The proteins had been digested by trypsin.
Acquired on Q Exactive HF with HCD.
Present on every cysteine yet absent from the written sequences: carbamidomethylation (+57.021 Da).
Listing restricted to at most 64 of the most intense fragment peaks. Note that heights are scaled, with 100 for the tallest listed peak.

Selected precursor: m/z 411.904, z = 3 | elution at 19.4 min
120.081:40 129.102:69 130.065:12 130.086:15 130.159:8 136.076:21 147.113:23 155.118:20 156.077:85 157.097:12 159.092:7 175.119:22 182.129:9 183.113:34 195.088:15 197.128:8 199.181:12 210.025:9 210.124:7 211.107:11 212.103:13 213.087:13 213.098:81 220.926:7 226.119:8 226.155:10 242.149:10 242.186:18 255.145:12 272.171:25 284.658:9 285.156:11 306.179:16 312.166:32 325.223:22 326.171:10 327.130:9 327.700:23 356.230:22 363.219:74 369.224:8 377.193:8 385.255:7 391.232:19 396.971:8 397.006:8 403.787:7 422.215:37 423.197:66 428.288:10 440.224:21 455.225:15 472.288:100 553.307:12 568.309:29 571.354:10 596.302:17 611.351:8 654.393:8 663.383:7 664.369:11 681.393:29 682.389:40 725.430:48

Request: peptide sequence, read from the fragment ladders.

From precursor m/z 411.904 and charge 3+, the neutral mass comes to 1232.690 Da.

The y ions, taken from the C-terminus, build up from water plus a proton (19.018):
y1 156.077: +137.059 = H
y2 213.098: +57.021 = G
y3 312.166: +99.068 = V
y4 440.224: +128.058 = Q
y5 553.307: +113.083 = L/I
How far from the last y ion to MH+? 680.39 = an unassigned stretch

The b series is read from the N-terminus and starts from a proton (1.007):
b2 242.186: +241.179 = a gap consistent with K + L/I
b3 356.230: +114.044 = N
b5 568.309: +212.079 = a gap consistent with D + P
b6 681.393: +113.084 = L/I

So far the sequence reads <241.179>N<212.079>LLQVGH, with masses in place of the unread parts. Mass does not tell L from I, so L stands for either.

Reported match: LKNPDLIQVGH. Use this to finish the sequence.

- LK: calculated 241.179, observed 241.179
- PD: calculated 212.080, observed 212.079
Peptide mass: 1232.688 Da (calculated).

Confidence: 99%
Matched peaks: 156.077 [y1], 195.088 [y2-H2O], 212.103 [y4-NH3 2+], 213.098 [y2], 242.186 [b2], 284.658 [b5 2+], 285.156 [internal QVG], 312.166 [y3], 326.171 [internal PDL], 327.130 [internal NPD], 356.230 [b3], 422.215 [y4-H2O], 423.197 [y4-NH3], 440.224 [y4], 455.225 [internal KNPD], 553.307 [y5], 568.309 [b5], 663.383 [b6-H2O], 664.369 [b6-NH3], 681.393 [b6]